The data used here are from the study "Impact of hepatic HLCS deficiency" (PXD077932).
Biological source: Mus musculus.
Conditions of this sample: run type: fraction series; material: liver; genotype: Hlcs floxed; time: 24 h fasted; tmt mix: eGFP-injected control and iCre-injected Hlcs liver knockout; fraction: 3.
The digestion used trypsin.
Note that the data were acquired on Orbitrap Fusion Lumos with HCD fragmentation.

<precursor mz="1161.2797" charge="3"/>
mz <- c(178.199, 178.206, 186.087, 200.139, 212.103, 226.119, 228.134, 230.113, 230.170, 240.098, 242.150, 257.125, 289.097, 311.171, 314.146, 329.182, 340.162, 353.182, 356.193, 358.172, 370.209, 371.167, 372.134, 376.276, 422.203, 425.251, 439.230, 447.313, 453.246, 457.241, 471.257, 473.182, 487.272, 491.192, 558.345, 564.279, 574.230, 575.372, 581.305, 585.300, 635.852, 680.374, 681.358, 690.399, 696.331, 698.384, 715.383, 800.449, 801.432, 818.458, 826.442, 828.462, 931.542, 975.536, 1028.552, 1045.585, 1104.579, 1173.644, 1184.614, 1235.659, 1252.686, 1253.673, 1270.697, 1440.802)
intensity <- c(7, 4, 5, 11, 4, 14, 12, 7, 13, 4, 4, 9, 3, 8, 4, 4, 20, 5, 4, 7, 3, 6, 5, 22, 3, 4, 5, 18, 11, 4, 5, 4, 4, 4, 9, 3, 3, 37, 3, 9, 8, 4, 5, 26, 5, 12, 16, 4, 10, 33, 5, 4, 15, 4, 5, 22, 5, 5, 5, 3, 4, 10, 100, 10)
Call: NLTQQLQTTC(cam)QTVLVNAQGLPQNIQDQAK(tmt), 0.99
Mods: carbamidomethylation on C10 and a TMT 6/10/11-plex tag on K29
Formula: C144[13C]4H250N43[15N]O50S
Intensity explained: 86%
Bonds covered: 16 of 28
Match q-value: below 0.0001
Protein: Perilipin-2 (Plin2, P43883)
Position in protein: 314-342
Organism: Mus musculus
Precursor neutral mass: 3480.817 Da
Residues the ladder does not order: N1-L2, T8-Q18, G19-L20
Matched peaks: {"1270.697": "y9", "575.372": "y3", "818.458": "y5", "690.399": "y4", "376.276": "y1", "1045.585": "y7", "340.162": "PQN internal", "447.313": "y2", "931.542": "y6", "226.119": "PQ internal", "230.170": "whole tag", "228.134": "b2", "698.384": "b6", "453.246": "LPQN internal", "200.139": "a2", "1440.802": "y11", "1253.673": "y9-NH3", "801.432": "y5-NH3", "558.345": "y3-NH3", "585.300": "b5", "257.125": "QQ internal", "635.852": "y9²⁺", "311.171": "b3-H2O", "230.113": "TQ internal", "358.172": "TQQ internal", "371.167": "NAQG internal", "186.087": "NA internal", "826.442": "b7", "439.230": "b4-H2O", "471.257": "LTQQ internal", "681.358": "b6-NH3", "1173.644": "y8", "696.331": "PQNIQD internal", "212.103": "TQ-H2O internal", "314.146": "NAQ internal", "491.192": "QTTC(cam) internal", "242.150": "QL internal", "1252.686": "y9-H2O", "329.182": "b3", "457.241": "b4", "800.449": "y5-H2O", "680.374": "b6-H2O", "356.193": "QNI internal", "581.305": "PQNIQ internal", "370.209": "QQL internal", "289.097": "C(cam)Q internal"}